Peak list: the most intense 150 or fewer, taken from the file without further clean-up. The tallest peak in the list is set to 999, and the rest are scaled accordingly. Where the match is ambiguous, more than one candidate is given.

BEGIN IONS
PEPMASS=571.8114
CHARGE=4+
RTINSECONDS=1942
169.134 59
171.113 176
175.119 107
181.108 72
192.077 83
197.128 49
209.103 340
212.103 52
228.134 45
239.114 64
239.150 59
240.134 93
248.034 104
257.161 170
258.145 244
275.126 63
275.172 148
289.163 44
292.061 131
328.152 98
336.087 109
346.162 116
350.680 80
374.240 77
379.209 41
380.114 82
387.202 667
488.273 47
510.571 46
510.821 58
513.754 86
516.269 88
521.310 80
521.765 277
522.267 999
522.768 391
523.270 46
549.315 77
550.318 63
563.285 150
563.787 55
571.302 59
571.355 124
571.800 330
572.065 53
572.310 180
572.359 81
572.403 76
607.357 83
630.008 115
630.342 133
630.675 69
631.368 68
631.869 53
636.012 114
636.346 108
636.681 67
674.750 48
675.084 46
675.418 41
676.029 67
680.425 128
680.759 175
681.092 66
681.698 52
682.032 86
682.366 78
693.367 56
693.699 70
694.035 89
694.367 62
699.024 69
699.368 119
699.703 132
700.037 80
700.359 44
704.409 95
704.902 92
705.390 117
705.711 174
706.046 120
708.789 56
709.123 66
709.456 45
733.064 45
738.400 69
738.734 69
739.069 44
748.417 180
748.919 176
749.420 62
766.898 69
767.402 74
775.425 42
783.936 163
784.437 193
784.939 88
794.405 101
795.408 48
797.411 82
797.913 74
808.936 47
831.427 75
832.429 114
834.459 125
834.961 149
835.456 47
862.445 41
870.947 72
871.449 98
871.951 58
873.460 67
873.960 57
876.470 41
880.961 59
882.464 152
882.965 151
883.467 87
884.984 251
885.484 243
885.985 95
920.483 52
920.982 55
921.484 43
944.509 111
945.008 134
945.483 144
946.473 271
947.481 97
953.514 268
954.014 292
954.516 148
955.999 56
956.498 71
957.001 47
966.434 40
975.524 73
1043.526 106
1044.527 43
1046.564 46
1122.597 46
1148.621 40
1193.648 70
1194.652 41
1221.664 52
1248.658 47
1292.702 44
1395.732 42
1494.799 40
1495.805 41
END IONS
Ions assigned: 954.01 -> y17^2+ 13C, 953.51 -> y17^2+, 884.98 -> y16^2+, 258.15 -> y2-NH3, 885.48 -> y16^2+ 13C, 784.44 -> y14^2+ 13C, 748.42 -> y13^2+, 748.92 -> y13^2+ 13C, 171.11 -> b2, 257.16 -> y2-H2O, 783.94 -> y14^2+, 882.46 -> b17^2+, 882.97 -> b17^2+ 13C, 834.96 -> y15^2+ 13C, 275.17 -> y2, 954.52 -> y17^2+ 13C2, 945.01 -> y17-H2O^2+ 13C, 834.46 -> y15^2+, 346.16 -> internal AHH, 636.01 -> y17^3+, 944.51 -> y17-H2O^2+, 636.35 -> y17^3+ 13C, 794.41 -> y7, 885.99 -> y16^2+ 13C2, 704.90 -> y12^2+, 784.94 -> y14^2+ 13C2, 516.27 -> b5, 883.47 -> b17^2+ 13C2, 682.03 -> y18^3+ 13C, 521.31 -> y4, 350.68 -> b7-H2O^2+, 682.37 -> y18^3+ 13C2, 374.24 -> y3, 975.52 -> y9-NH3, 956.50 -> b18^2+ 13C, 738.40 -> y20^3+, 738.73 -> y20^3+ 13C, 631.37 -> y11^2+, 636.68 -> y17^3+ 13C2, 873.46 -> b17-H2O^2+, 749.42 -> y13^2+ 13C2, 873.96 -> b17-H2O^2+ 13C, 956.00 -> b18^2+, 631.87 -> y11^2+ 13C, 681.70 -> y18^3+, 795.41 -> y7 13C, 808.94 -> b16-H2O^2+, 835.46 -> y15^2+ 13C2, 957.00 -> b18^2+ 13C2, 488.27 -> a5, 700.36 -> b7-H2O, 739.07 -> y20^3+ 13C2, 775.43 -> y14-NH3^2+, 876.47 -> y16-NH3^2+, 379.21 -> b4
Plausible peptides:
- AVAHHTTASFIRVVGSEFVQK - almost certain
Elemental formula: C103H162N30O29 | Calculated monoisotopic mass: 2283.2124 Da | Precursor error: +1.8 ppm | Explained intensity: 37% | Bonds covered: 14 of 20 | Residues whose order the peaks leave open: I11-V14, G15-E17, Q20-K21

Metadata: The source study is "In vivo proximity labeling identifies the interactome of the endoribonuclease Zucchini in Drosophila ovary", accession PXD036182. The sample derives from Drosophila melanogaster. The protein sample was treated with trypsin for digestion. Data were collected with HCD fragmentation on Orbitrap Eclipse.